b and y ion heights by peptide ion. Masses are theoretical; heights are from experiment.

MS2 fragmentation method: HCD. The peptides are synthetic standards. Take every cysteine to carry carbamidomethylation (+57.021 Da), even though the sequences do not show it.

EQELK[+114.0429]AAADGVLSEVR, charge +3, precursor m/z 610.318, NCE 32
{175.119, 60} y1,
{258.108, 90} b2,
{274.187, 190} y2,
{302.177, 30} y5^2,
{387.151, 50} b3,
{403.230, 80} y3,
{490.262, 599} y4,
{500.235, 30} b4,
{603.346, 999} y5,
{665.360, 50} y12^2,
{702.414, 120} y6,
{721.902, 10} y13^2,
{742.373, 20} b5,
{759.436, 340} y7,
{778.384, 30} b14^2,
{813.410, 20} b6,
{874.463, 290} y8,
{884.447, 20} b7,
{945.500, 190} y9,
{955.484, 10} b8,
{1016.537, 100} y10,
{1087.574, 90} y11,
{1127.533, 20} b10

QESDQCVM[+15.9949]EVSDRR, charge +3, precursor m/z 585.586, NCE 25
{166.114, 283} y2^2,
{258.108, 151} b2,
{267.143, 57} y4^2,
{316.677, 57} y5^2,
{331.220, 75} y2,
{381.199, 75} y6^2,
{454.716, 320} y7^2,
{460.167, 75} b4,
{504.251, 358} y8^2,
{584.266, 999} y9^2,
{648.295, 565} y10^2,
{705.809, 339} y11^2,
{749.325, 980} y12^2,
{813.846, 132} y13^2

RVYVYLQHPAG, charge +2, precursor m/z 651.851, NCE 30
{147.076, 30} y2,
{244.129, 999} y3,
{381.188, 100} y4,
{397.732, 40} b6^2,
{419.240, 30} b3,
{509.247, 20} y5,
{518.309, 50} b4,
{530.290, 330} b8^2,
{578.817, 100} b9^2,
{614.335, 170} b10^2,
{622.331, 20} y6,
{681.372, 100} b5,
{785.394, 30} y7,
{794.456, 100} b6,
{884.462, 20} y8,
{922.515, 609} b7,
{1059.573, 639} b8

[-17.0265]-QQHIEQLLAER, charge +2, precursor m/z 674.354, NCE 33
{175.119, 180} y1,
{240.098, 30} b2,
{304.162, 50} y2,
{375.199, 170} y3,
{377.157, 999} b3,
{488.283, 160} y4,
{490.241, 240} b4,
{554.809, 290} y9^2,
{601.367, 150} y5,
{619.283, 170} b5,
{729.425, 270} y6,
{747.342, 160} b6,
{858.468, 919} y7,
{860.426, 100} b7,
{971.552, 450} y8,
{973.510, 40} b8,
{1044.547, 20} b9,
{1108.611, 40} y9

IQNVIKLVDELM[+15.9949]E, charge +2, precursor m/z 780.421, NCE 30
{148.060, 50} y1,
{242.150, 579} b2,
{295.096, 999} y2,
{356.193, 380} b3,
{408.180, 180} y3,
{455.261, 350} b4,
{512.313, 20} b9^2,
{537.222, 10} y4,
{568.345, 140} b5,
{576.835, 100} b10^2,
{633.377, 20} b11^2,
{652.249, 30} y5,
{696.440, 30} b6,
{751.318, 20} y6,
{809.524, 90} b7,
{864.402, 20} y7,
{908.593, 100} b8,
{992.497, 70} y8,
{1023.620, 60} b9,
{1105.581, 110} y9,
{1152.662, 120} b10,
{1204.649, 30} y10,
{1265.746, 70} b11,
{1318.692, 110} y11

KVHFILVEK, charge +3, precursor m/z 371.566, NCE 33
{147.113, 760} y1,
{183.118, 56} b3^2,
{228.171, 42} b2,
{244.658, 28} y4^2,
{256.653, 42} b4^2,
{276.155, 999} y2,
{313.195, 84} b5^2,
{365.230, 535} b3,
{369.737, 70} b6^2,
{375.224, 703} y3,
{443.263, 141} y7^2,
{488.308, 619} y4,
{492.797, 14} y8^2,
{512.298, 281} b4,
{601.392, 113} y5,
{625.382, 113} b5,
{738.466, 70} b6,
{748.460, 70} y6

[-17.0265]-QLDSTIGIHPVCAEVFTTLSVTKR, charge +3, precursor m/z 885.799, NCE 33
{175.119, 749} y1,
{225.123, 370} b2,
{340.150, 649} b3,
{404.262, 150} y3,
{427.182, 200} b4,
{503.330, 210} y4,
{526.809, 150} y9^2,
{528.230, 110} b5,
{590.362, 829} y5,
{641.314, 100} b6,
{698.336, 380} b7,
{703.446, 509} y6,
{804.494, 779} y7,
{811.420, 130} b8,
{854.459, 460} y15^2,
{905.541, 999} y8,
{922.988, 260} y16^2,
{948.479, 240} b9,
{1008.041, 260} y18^2,
{1052.610, 979} y9,
{1126.567, 170} b21^2,
{1144.600, 180} b11,
{1151.678, 340} y10,
{1272.678, 150} y23^2,
{1280.721, 130} y11,
{1375.667, 170} b13,
{1504.710, 719} b14,
{1603.778, 290} b15,
{1707.910, 270} y15

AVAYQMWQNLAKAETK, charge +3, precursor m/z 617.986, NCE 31
{147.113, 80} y1,
{171.113, 659} b2,
{242.150, 320} b3,
{248.160, 310} y2,
{377.203, 80} y3,
{405.213, 20} b4,
{437.753, 10} y8^2,
{448.240, 170} y4,
{501.783, 70} y9^2,
{533.272, 20} b5,
{576.335, 130} y5,
{594.822, 340} y10^2,
{647.372, 220} y6,
{660.342, 549} y11^2,
{724.372, 460} y12^2,
{760.456, 110} y7,
{805.903, 410} y13^2,
{841.422, 999} y14^2,
{874.499, 250} y8,
{1002.558, 240} y9,
{1188.637, 250} y10,
{1319.678, 140} y11

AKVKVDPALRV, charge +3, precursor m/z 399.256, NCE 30
{200.139, 110} b2,
{263.689, 10} b5^2,
{274.187, 30} y2,
{278.184, 290} y5^2,
{299.208, 50} b3,
{321.203, 240} b6^2,
{335.698, 20} y6^2,
{369.729, 10} b7^2,
{387.271, 200} y3,
{405.248, 10} b8^2,
{427.303, 30} b4,
{449.279, 160} y8^2,
{458.309, 210} y4,
{498.814, 120} y9^2,
{526.371, 40} b5,
{555.361, 999} y5,
{562.861, 70} y10^2,
{641.398, 50} b6,
{670.388, 110} y6,
{769.457, 170} y7,
{897.552, 30} y8

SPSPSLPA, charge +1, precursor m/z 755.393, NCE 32
{185.092, 714} b2,
{187.108, 999} y2,
{272.124, 523} b3,
{300.192, 345} y3,
{369.177, 202} b4,
{456.209, 476} b5,
{484.277, 428} y5,
{569.293, 833} b6,
{571.309, 59} y6